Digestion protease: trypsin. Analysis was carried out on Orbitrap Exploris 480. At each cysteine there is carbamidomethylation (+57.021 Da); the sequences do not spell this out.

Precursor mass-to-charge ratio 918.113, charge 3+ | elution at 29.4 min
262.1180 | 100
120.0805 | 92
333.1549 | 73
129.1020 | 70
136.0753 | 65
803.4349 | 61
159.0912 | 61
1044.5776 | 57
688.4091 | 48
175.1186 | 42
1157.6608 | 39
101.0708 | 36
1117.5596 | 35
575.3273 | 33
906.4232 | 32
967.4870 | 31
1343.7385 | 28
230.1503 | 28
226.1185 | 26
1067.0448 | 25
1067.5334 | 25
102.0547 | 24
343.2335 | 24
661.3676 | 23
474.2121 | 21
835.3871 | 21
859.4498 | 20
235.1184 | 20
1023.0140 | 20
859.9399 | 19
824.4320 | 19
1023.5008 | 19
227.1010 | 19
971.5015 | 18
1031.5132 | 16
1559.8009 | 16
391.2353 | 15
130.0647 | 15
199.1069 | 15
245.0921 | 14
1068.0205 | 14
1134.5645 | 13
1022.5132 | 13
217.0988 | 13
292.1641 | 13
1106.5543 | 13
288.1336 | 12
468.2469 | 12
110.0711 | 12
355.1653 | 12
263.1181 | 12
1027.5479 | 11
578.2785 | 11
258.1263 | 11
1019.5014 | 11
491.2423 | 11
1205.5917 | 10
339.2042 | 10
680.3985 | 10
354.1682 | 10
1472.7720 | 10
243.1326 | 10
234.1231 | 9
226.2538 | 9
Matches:
  FNAWTAQTN(+0.98)SASEWLQIDLGSQKR: 90%
Calculated mass: 2751.3253 Da; Cleavages seen: 15 of 23; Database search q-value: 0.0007
Annotated peaks:
262.1180 | 100 [b2]
120.0805 | 92 [Imm-F]
333.1549 | 73 [b3]
129.1020 | 70 [?]
136.0753 | 65 [?]
803.4349 | 61 [y7]
159.0912 | 61 [Imm-W]
1044.5776 | 57 [y9]
688.4091 | 48 [y6]
175.1186 | 42 [y1]
1157.6608 | 39 [y10]
101.0708 | 36 [Imm-Q]
1117.5596 | 35 [y20^2]
575.3273 | 33 [y5]
906.4232 | 32 [?]
967.4870 | 31 [y17^2]
1343.7385 | 28 [y11]
230.1503 | 28 [?]
226.1185 | 26 [?]
1067.0448 | 25 [?]
1067.5334 | 25 [?]
102.0547 | 24 [Imm-E]
343.2335 | 24 [?]
661.3676 | 23 [?]
474.2121 | 21 [?]
835.3871 | 21 [?]
859.4498 | 20 [y15^2]
235.1184 | 20 [?]
1023.0140 | 20 [y18-H2O^2+i]
859.9399 | 19 [?]
824.4320 | 19 [?]
1023.5008 | 19 [?]
227.1010 | 19 [?]
971.5015 | 18 [?]
1031.5132 | 16 [y18^2]
1559.8009 | 16 [y13]
391.2353 | 15 [?]
130.0647 | 15 [?]
199.1069 | 15 [?]
245.0921 | 14 [b2-NH3]
1068.0205 | 14 [?]
1134.5645 | 13 [?]
1022.5132 | 13 [y18-H2O^2]
217.0988 | 13 [?]
292.1641 | 13 [?]
1106.5543 | 13 [?]
288.1336 | 12 [int WT]
468.2469 | 12 [?]
110.0711 | 12 [?]
355.1653 | 12 [?]
263.1181 | 12 [?]
1027.5479 | 11 [y9-NH3]
578.2785 | 11 [?]
258.1263 | 11 [?]
1019.5014 | 11 [?]
491.2423 | 11 [?]
1205.5917 | 10 [?]
339.2042 | 10 [?]
680.3985 | 10 [?]
354.1682 | 10 [?]
1472.7720 | 10 [y12]
243.1326 | 10 [?]
234.1231 | 9 [a2]
226.2538 | 9 [?]